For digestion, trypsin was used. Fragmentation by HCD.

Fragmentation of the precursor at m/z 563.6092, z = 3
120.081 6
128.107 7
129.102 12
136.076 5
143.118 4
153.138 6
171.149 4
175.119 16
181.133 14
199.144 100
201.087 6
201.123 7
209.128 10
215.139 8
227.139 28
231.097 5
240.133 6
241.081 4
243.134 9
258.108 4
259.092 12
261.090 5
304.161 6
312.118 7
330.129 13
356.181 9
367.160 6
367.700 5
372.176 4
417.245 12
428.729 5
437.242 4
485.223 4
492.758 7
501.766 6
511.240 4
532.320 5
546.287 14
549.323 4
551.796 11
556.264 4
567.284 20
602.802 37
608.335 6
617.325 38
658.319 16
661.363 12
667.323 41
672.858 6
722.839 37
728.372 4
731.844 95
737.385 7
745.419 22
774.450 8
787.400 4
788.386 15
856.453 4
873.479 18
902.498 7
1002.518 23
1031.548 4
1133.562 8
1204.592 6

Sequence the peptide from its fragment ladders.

With a charge of 3+, the precursor at m/z 563.6092 amounts to 1687.806 Da as a neutral molecule.

Take water plus a proton (19.018) as the start and read the y series from the C-terminus:
y1 175.119: +156.101 = R
y2 304.161: +129.042 = E
y3 417.245: +113.084 = L/I
y4 546.287: +129.042 = E
y5 617.325: +71.038 = A
y6 745.419: +128.094 = K
y7 873.479: +128.060 = Q
y8 1002.518: +129.039 = E
y9 1133.562: +131.044 = M
y10 1204.592: +71.030 = A
The last y ion falls 484.22 short of MH+, which corresponds to an unresolved gap

b series from the N-terminal end, starting value H+ (1.007):
b ion 227.139: +226.132 = an unresolved gap
b ion 356.181: +129.042 = E
b ion 485.223: +129.042 = E
b ion 556.264: +71.041 = A

Putting the steps together: [226.132 Da]EEAMEQKAELER. This is not a full sequence. L = Leu or Ile.

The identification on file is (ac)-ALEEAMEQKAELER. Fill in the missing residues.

226.132 Da is (ac)-AL, whose residues add up to 226.132.
Whole peptide: calculated 1687.809 Da, measured 1687.806.

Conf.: near certain, 99%
Ions assigned: y1 (175.119); a2 (199.144); internal EA (201.087); y3^2+ (209.128); internal LE-CO (215.139); b2 (227.139); internal EE-CO (231.097); internal EE-H2O (241.081); internal LE (243.134); internal EQ (258.108); internal EE (259.092); internal ME (261.090); y2 (304.161); internal EEA-H2O (312.118); internal EEA (330.129); b3 (356.181); internal LEE (372.176); y3 (417.245); y7-NH3^2+ (428.729); y7^2+ (437.242); b4 (485.223); y8-H2O^2+ (492.758); y8^2+ (501.766); y4 (546.287); b5 (556.264); y9^2+ (567.284); y10^2+ (602.802); y5 (617.325); y11-H2O^2+ (658.319); y11^2+ (667.323); y12-H2O^2+ (722.839); y12^2+ (731.844); y6 (745.419); y13^2+ (788.386); y7-NH3 (856.453); y7 (873.479); y8 (1002.518); y9 (1133.562); y10 (1204.592)